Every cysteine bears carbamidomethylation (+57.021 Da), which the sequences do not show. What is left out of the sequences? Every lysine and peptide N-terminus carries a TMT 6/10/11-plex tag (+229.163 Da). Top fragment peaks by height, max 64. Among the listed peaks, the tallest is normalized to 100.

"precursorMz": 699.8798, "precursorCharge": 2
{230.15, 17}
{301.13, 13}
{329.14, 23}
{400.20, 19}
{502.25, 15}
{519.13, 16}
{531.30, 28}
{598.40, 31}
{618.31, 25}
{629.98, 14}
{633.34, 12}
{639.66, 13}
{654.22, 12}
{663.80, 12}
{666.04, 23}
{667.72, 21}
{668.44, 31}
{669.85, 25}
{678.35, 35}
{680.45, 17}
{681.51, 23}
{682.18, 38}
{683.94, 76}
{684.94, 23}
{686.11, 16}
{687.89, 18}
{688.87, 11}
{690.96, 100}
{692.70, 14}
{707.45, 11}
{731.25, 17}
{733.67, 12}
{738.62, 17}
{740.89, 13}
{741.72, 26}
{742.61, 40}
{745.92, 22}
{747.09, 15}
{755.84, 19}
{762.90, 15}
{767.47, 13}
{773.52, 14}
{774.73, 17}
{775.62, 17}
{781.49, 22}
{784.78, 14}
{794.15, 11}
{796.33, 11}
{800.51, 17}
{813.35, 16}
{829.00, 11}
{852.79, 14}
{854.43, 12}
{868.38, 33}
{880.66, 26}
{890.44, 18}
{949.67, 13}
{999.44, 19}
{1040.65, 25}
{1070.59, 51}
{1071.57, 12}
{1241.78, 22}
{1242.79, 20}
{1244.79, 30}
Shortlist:
* VAMHLVCPSR [99%]
Elemental formula: C57[13C]4H104N17[15N]O15S2; Error: -1.7 ppm; Intensity explained: 32%; Backbone bonds with an ion: 7 of 9; Observed mass: 1397.745 Da; Residues the ladder does not order: P8-R10
Interpreted peaks: b1 = 329.14; b2 = 400.20; y4-NH3 = 502.25; y4 = 519.13; b3 = 531.30; y5 = 618.31; b4 = 668.44; p-H2O^2 = 690.96; b5 = 781.49; y7 = 868.38; b6 = 880.66; y8 = 999.44; b7 = 1040.65; y9 = 1070.59; y9 iso1 = 1071.57

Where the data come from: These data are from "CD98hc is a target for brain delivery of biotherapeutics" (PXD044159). The sample was prepared from Homo sapiens. Protein digestion was performed with trypsin. The spectra come from Orbitrap Fusion, and fragmentation was by CID. Low-resolution MS/MS; allow 0.5 m/z on fragment masses.